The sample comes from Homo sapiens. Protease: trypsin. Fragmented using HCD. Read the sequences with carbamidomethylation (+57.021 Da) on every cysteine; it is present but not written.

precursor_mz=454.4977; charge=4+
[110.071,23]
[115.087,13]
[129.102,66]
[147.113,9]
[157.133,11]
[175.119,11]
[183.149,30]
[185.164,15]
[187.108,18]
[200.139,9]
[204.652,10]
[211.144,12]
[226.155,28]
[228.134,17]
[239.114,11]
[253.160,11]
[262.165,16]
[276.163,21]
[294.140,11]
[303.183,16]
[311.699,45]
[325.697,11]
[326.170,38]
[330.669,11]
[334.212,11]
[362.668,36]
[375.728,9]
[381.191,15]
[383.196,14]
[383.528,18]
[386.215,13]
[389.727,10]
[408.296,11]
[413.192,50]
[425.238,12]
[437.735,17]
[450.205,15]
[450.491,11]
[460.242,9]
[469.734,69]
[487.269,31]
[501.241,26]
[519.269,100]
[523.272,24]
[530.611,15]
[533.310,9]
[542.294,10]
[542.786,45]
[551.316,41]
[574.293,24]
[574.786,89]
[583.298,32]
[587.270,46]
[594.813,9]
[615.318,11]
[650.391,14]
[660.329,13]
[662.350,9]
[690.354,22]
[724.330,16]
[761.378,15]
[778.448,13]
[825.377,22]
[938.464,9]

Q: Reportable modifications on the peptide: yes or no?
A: Yes - oxidation on M13.

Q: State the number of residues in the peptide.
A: A total of 15 residues.

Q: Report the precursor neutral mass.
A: A neutral mass of 1813.962 Da follows from (m/z − 1.00728) × 4.

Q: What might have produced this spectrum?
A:
1. PKPIDVQVITHHM[+15.9949]QR 0.99

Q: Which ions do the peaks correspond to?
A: imm H (110.071), y1 (175.119), PI-CO internal (183.149), VQ-CO internal (200.139), PI internal (211.144), b2 (226.155), VQ internal (228.134), TH internal (239.114), b5 2+ (276.163), y4 2+ (294.140), b6 2+ (325.697), PID internal (326.170), y5-CH4SO 2+ (330.669), y5 2+ (362.668), y6-CH4SO 2+ (381.191), y3-CH4SO (386.215), b7 2+ (389.727), y6 2+ (413.192), PIDV internal (425.238), y7-CH4SO 2+ (437.735), y7 2+ (469.734), y8-CH4SO 2+ (487.269), y8 2+ (519.269), y4-CH4SO (523.272), y13 3+ (530.611), b5-H2O (533.310), b5 (551.316), y9-H2O 2+ (574.293), y9-NH3 2+ (574.786), y9 2+ (583.298), y4 (587.270), b6 (650.391), y5-CH4SO (660.329), y5 (724.330), y6-CH4SO (761.378), b7 (778.448), y6 (825.377), y7 (938.464)

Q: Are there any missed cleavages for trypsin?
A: The peptide contains none.

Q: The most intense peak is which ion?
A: The m/z 519.269 peak is y8 2+, meaning the last 8 residues (VITHHMQR), charge 2+.